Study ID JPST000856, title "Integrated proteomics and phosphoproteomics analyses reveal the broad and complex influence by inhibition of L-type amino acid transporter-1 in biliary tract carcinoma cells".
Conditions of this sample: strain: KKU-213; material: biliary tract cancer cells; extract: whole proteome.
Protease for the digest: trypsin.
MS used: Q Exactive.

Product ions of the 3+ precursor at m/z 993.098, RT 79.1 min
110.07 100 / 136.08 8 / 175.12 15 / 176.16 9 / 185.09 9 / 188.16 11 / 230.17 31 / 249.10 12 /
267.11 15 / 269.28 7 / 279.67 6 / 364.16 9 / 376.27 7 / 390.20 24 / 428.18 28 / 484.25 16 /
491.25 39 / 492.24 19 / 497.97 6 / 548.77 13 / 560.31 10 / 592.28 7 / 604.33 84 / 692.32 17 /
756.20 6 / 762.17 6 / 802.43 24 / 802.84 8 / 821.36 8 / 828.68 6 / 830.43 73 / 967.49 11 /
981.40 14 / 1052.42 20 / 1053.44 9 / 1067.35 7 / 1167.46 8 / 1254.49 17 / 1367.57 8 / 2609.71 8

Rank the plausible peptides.
[+229.1629]-C[+57.0215]TLPEHESPSQDISDAC[+57.0215]EAESTER
Estimated probability: 90%

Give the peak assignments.
175.12  y1
492.24  y4
692.32  y6
821.36  y7
981.40  y8
1052.42  y9
1167.46  y10
1254.49  y11
1367.57  y12
390.20  b1
491.25  b2
604.33  b3
830.43  b5
967.49  b6
484.25  b6^2+
548.77  b7^2+
592.28  b8^2+
802.43  a5
185.09  SP internal
249.10  EH-18 internal
267.11  EH internal
364.16  PEH internal
428.18  PSQD internal
110.07  immonium H
230.17  intact tag

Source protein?
Leucine-rich repeat flightless-interacting protein 1 (LRRFIP1, Q32MZ4), residues 726 to 749.

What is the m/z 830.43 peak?
Ion: b5. m/z: 830.43. Corresponds to the first 5 residues (CTLPE), charge 1+.

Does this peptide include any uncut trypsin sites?
The peptide contains none.

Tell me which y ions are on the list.
y1, y4, y6, y7, y8, y9, y10, y11 and y12.